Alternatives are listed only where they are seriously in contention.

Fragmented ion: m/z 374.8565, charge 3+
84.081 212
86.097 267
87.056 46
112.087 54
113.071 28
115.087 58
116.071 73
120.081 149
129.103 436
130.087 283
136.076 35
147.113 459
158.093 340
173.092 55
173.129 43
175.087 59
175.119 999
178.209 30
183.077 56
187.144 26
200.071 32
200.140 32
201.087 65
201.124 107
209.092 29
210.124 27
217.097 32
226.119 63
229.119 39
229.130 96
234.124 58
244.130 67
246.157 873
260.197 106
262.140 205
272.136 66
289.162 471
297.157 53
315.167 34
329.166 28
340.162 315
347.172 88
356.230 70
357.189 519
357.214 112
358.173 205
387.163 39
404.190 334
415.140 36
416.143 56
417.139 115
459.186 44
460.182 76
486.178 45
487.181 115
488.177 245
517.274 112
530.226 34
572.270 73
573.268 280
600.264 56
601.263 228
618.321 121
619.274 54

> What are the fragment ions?
175.119: y1 | 289.162: y2 | 404.190: y3 | 517.274: y4 | 618.321: y5 | 158.093: y1-NH3 | 272.136: y2-NH3 | 387.163: y3-NH3 | 87.056: a1 | 234.124: a2 | 84.081: immonium K-NH3 | 86.097: immonium L/I | 112.087: immonium R-NH3 | 120.081: immonium F

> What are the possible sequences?
NFDKTLN(+0.98)NR
Estimated probability: 0.98